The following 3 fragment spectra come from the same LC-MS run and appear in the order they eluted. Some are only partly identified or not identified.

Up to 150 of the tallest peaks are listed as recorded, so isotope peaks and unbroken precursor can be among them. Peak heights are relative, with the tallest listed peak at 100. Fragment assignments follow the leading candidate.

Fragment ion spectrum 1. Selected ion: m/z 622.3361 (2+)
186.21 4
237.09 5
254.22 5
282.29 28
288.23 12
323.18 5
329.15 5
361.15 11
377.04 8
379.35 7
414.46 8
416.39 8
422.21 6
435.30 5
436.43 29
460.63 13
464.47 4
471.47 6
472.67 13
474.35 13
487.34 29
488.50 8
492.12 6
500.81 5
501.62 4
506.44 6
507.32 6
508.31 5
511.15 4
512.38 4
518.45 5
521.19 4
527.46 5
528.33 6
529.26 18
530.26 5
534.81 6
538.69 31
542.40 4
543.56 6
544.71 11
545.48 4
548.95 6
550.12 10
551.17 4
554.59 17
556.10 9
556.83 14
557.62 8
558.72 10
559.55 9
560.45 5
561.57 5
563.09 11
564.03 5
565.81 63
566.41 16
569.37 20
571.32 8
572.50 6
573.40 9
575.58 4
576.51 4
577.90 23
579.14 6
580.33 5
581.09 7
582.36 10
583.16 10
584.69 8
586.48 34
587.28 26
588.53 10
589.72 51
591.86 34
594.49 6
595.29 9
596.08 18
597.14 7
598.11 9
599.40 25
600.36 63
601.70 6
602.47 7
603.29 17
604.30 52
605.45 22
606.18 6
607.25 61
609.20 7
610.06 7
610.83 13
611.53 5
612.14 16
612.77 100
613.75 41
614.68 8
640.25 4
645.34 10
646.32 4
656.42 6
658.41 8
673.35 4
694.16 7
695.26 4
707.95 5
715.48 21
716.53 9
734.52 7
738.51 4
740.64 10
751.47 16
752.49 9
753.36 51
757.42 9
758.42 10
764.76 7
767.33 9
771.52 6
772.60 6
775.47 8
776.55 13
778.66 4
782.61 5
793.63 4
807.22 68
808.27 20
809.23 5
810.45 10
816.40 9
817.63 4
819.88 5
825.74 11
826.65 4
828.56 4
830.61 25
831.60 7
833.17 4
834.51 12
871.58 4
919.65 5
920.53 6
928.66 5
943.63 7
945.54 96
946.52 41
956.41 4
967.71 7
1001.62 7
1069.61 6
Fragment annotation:
  282.29 b2-17
  288.23 y2
  416.39 y3
  487.34 y4
  488.50 y4 M+1
  529.26 b4
  530.26 b4 M+1
  565.81 y9^2
  569.37 y5-17
  586.48 y5
  658.41 b5
  715.48 y6
  716.53 y6 M+1
  757.42 b6
  810.45 b7-18
  828.56 b7
  830.61 y7
  831.60 y7 M+1
  945.54 y8
  946.52 y8 M+1
  1069.61 b9
Proposed peptide: LK[+57.0215]DDEVAQLR, 0.70

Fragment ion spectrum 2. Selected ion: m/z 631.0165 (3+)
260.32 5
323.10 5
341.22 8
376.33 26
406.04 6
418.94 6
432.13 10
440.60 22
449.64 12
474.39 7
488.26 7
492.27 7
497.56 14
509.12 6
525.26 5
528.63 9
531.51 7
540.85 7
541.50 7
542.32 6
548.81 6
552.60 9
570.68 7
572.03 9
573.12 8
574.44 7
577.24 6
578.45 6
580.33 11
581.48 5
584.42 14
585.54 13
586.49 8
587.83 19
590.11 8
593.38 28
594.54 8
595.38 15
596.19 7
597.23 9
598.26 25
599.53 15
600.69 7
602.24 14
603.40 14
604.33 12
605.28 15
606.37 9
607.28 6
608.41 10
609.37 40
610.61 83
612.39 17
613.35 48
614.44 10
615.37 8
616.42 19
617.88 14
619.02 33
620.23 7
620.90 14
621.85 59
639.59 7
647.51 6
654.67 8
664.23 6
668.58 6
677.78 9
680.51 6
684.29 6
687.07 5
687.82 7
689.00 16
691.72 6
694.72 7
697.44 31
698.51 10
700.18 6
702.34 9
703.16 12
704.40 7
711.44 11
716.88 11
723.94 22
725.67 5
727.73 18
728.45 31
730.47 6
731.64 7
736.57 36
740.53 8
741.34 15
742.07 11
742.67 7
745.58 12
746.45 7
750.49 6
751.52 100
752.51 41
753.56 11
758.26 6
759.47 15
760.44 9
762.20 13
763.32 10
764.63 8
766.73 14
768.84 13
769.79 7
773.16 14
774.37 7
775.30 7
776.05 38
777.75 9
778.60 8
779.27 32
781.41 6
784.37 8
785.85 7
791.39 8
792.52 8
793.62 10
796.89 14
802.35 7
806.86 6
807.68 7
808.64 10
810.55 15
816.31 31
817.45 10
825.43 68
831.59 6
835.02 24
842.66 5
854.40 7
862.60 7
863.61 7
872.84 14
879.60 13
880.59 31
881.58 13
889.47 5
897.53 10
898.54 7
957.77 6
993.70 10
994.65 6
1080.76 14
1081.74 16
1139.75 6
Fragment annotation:
  260.32 y2
  497.56 y8^2 or b9-18^2
  751.52 y6
  752.51 y6 M+1
  816.31 b14^2
  825.43 y14^2
  880.59 y7
  881.58 y7 M+1
Proposed peptide: [+43.0058]-AKVEQVLSLEPQHELK, 0.65; else AK[+43.0058]VEQVLSLEPQHELK, 0.20
Protein match: Vesicle-associated membrane protein-associated protein B (Vapb, Q9QY76); Taxon: Mus musculus

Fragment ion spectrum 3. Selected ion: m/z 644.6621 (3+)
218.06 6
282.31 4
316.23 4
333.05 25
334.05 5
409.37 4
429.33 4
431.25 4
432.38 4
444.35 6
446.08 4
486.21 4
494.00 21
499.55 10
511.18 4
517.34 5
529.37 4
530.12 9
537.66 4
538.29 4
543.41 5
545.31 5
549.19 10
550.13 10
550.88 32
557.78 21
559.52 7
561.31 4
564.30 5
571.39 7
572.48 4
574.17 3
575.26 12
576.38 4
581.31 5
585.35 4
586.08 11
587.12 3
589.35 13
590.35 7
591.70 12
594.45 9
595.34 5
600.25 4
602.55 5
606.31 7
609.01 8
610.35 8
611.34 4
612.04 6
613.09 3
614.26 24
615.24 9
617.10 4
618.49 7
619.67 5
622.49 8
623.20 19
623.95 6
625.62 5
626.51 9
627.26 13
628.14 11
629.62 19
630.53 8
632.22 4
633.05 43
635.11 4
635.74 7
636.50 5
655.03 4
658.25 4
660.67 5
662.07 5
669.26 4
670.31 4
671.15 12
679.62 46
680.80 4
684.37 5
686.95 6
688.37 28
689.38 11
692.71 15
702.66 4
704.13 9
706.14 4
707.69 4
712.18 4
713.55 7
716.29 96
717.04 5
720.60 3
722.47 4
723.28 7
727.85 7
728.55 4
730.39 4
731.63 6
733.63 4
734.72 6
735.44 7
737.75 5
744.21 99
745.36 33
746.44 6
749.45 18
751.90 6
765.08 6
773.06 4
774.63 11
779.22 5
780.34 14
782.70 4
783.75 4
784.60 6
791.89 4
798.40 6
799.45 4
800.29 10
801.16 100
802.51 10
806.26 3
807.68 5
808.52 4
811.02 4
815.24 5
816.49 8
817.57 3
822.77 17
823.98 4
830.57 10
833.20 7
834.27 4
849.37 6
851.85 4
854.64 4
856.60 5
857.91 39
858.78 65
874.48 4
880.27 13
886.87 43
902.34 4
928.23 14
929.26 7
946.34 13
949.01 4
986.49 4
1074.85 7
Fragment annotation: none
Proposed peptide: none found

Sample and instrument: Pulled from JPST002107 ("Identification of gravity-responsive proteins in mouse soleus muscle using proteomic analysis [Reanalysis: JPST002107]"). In terms of species, the sample is from Mus musculus. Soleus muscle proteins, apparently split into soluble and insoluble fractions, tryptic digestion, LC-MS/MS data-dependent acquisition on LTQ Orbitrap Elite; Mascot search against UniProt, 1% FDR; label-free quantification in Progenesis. The peptides result from digestion with trypsin. Fragmentation: CID; instrument: LTQ Orbitrap Elite. Low-resolution MS/MS; allow 0.5 m/z on fragment masses.